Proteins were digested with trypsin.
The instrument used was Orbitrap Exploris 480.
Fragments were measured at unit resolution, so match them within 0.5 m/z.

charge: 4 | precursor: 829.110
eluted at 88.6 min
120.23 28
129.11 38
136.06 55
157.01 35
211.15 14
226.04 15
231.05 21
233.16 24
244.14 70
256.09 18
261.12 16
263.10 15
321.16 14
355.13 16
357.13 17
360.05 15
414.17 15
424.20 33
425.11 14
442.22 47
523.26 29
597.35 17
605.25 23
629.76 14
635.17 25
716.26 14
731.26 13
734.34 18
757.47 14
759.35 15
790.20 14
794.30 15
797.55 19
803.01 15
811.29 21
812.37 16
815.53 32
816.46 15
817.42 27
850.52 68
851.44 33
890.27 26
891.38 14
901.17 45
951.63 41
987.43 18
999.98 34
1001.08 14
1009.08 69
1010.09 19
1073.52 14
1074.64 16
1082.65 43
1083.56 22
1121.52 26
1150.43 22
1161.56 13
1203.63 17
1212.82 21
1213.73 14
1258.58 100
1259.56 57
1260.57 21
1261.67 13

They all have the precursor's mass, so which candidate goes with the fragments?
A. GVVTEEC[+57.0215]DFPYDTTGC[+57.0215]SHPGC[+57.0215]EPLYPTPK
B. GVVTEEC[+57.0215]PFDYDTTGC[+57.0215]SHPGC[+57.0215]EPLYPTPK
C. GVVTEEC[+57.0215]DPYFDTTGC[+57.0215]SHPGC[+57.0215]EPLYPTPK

Answer: C (GVVTEEC[+57.0215]DPYFDTTGC[+57.0215]SHPGC[+57.0215]EPLYPTPK). The matched b and y ions number 18 for A, 15 for B and 20 for C.

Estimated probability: 99%
Identified fragments: 129.11 a2 or y1-H2O, 136.06 Imm-Y, 157.01 b2, 244.14 y2, 256.09 b3, 357.13 b4, 424.20 y4-H2O, 442.22 y4, 605.25 y5, 629.76 y11(2+), 815.53 y7, 816.46 y7 iso1, 850.52 y15(2+), 890.27 b8, 891.38 b8 iso1, 901.17 y16(2+), 951.63 y17(2+), 987.43 b9, 1009.08 y18(2+), 1073.52 y19-H2O(2+), 1082.65 y19(2+), 1150.43 b10, 1161.56 y10, 1203.63 y21-H2O(2+), 1212.82 y21(2+), 1258.58 y11, 1259.56 y11 iso1